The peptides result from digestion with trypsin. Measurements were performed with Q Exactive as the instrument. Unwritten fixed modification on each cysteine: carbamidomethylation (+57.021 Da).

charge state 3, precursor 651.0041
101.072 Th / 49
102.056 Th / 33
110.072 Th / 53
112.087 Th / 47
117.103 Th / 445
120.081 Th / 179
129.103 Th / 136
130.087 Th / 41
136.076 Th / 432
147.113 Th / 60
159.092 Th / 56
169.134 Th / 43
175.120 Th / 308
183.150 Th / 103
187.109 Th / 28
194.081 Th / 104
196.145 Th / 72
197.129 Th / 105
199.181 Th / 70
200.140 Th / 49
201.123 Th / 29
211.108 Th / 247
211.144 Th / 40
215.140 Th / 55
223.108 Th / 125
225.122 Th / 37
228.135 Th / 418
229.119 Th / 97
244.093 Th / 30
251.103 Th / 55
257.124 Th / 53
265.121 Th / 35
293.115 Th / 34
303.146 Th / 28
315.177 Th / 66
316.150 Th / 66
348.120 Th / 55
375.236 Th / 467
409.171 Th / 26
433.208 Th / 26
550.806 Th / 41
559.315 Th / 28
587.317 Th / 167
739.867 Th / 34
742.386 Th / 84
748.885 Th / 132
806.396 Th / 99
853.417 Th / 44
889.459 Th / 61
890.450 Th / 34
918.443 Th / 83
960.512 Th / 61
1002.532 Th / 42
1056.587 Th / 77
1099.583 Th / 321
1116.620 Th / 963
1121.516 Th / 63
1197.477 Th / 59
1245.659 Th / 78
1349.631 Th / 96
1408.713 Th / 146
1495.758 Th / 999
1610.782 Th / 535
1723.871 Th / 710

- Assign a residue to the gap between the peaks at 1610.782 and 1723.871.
  That is a gap of 113.089, so it matches leucine or isoleucine (L/I) (residue mass 113.084).

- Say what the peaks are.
  immonium Q (101.072), immonium E (102.056), immonium R-NH3 (112.087), immonium Y (136.076), y1 (175.120), internal PL-CO (183.150), a2 (200.140), internal LS (201.123), b2-NH3 (211.108), internal PL (211.144), internal SY-CO (223.108), b2 (228.135), internal LD (229.119), internal SY (251.103), internal YE-CO (265.121), internal YE (293.115), internal LDS (316.150), y3 (375.236), y5 (587.317), y12-NH3²⁺ (739.867), internal PLYRPD (742.386), y7-NH3 (889.459), y8-NH3 (1002.532), y9-NH3 (1099.583), y9 (1116.620), y10 (1245.659), y12 (1495.758), y13 (1610.782), y14 (1723.871)

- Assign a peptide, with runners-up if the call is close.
  1. VQLDSYEPLYRPDLSR [0.99]